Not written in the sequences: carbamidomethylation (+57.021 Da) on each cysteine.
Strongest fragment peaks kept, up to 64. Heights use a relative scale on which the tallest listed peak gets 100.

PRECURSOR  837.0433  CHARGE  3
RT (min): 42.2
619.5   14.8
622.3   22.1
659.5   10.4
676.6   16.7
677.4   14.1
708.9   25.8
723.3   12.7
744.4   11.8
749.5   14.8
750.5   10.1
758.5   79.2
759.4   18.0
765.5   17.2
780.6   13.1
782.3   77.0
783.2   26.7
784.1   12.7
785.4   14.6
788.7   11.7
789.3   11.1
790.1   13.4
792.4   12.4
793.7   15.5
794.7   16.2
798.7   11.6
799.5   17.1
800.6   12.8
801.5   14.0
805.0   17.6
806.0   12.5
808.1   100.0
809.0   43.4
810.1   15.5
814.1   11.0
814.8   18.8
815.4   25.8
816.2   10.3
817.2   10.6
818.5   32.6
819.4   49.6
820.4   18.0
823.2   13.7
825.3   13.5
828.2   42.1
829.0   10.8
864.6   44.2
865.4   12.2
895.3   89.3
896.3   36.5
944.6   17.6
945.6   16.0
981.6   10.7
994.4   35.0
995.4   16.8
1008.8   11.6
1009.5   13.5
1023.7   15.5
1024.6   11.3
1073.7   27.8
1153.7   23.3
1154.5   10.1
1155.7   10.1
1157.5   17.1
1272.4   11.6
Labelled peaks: b14++ 808.1; y7 895.3; b13++ 758.5; y6 782.3; b15++ 864.6; y7 M+1 896.3; y8 994.4; b18++ 1073.7; y6 M+1 783.2; b19++ 1153.7; y5 622.3; b16++ 944.6; y9 1157.5; y8 M+1 995.4; y17++ 1023.7; b11++ 619.5
Proposed peptides:
1. VVHQPGPVM[Oxidation]EFDYVICEECGK | 0.98
Mods: oxidation on M9
Elemental formula: C109H165N27O35S3
Calculated monoisotopic mass: 2508.1124 Da
Precursor error: -1.7 ppm
Intensity explained: 45%
Backbone bonds with an ion: 9 of 20
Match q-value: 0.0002

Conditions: Conditions of this sample: run type: standard; material: synthetic tryptic peptide pool. Which instrument and fragmentation? Orbitrap Fusion ETD and CID. Fragment masses are of low resolution, good to about 0.5 m/z. These are synthetic peptides, not a digest.